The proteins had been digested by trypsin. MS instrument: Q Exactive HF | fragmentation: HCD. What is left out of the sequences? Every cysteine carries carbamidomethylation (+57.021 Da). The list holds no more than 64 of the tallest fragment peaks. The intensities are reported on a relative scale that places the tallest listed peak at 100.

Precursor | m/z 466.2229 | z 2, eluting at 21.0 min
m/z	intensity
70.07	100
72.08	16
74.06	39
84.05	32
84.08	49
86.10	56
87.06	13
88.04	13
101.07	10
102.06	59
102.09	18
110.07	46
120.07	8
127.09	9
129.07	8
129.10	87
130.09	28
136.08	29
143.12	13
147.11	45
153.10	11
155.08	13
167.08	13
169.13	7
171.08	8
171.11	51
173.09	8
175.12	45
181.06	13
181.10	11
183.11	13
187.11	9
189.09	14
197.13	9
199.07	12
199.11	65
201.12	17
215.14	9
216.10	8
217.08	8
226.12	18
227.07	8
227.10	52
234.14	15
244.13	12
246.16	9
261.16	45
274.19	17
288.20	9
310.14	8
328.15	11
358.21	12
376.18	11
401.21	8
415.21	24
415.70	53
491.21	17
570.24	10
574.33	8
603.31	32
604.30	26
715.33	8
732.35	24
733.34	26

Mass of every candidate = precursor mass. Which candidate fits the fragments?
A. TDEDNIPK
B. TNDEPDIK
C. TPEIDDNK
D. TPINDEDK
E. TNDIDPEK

Answer: C (TPEIDDNK).

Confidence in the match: 99%
Peak labels: 70.07 -> immonium P, 74.06 -> a1, 84.05 -> immonium E-H2O, 84.08 -> immonium K-NH3, 86.10 -> immonium L/I, 87.06 -> immonium N, 88.04 -> immonium D, 102.06 -> immonium E, 129.10 -> y1-H2O, 130.09 -> y1-NH3, 147.11 -> y1, 171.11 -> a2, 181.10 -> b2-H2O, 199.11 -> b2, 227.10 -> PE internal, 244.13 -> y2-NH3, 261.16 -> y2, 310.14 -> b3-H2O, 328.15 -> b3, 376.18 -> y3, 415.70 -> y7 2+, 491.21 -> y4, 570.24 -> PEIDD internal, 604.30 -> y5, 715.33 -> y6-H2O, 733.34 -> y6